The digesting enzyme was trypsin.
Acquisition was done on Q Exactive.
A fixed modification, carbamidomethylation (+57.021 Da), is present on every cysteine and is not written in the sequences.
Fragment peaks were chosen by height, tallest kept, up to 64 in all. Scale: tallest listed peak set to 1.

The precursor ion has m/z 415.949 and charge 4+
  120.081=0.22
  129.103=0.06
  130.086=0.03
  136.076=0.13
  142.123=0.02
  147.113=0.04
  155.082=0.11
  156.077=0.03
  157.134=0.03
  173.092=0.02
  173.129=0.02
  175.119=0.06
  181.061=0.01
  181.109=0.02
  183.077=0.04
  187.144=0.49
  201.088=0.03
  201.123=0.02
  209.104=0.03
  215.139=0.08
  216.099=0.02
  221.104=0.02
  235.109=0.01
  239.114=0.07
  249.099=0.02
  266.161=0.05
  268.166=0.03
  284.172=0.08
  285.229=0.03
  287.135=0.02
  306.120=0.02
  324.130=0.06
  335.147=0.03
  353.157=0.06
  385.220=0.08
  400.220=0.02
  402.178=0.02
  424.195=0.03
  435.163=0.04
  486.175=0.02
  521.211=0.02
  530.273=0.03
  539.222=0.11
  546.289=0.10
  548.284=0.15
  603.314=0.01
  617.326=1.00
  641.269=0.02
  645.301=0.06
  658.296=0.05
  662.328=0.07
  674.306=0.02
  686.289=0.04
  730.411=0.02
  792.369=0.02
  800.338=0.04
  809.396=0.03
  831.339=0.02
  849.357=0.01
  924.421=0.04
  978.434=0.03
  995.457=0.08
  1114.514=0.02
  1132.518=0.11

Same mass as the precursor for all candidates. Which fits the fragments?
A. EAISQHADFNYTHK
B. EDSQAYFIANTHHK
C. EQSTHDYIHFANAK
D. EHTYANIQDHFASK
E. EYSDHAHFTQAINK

A
Matched b and y ions: 11 for A, 2 for B, 1 for C, 2 for D and 1 for E.

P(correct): 0.99
Fragment matches:
  120.081 F immonium
  129.103 y1-H2O
  130.086 y1-NH3
  136.076 Y immonium
  147.113 y1
  173.092 a2
  183.077 b2-H2O
  201.088 b2
  266.161 y2-H2O
  284.172 y2
  324.130 internal HAD
  335.147 internal SQH-H2O
  353.157 internal SQH
  385.220 y3
  400.220 internal AISQ
  402.178 internal YTH
  424.195 internal SQHA
  530.273 y4-H2O
  548.284 y4
  645.301 y5-NH3
  662.328 y5
  674.306 y11^2+
  792.369 y6-NH3
  809.396 y6
  924.421 y7
  978.434 y8-NH3
  995.457 y8
  1114.514 y9-H2O
  1132.518 y9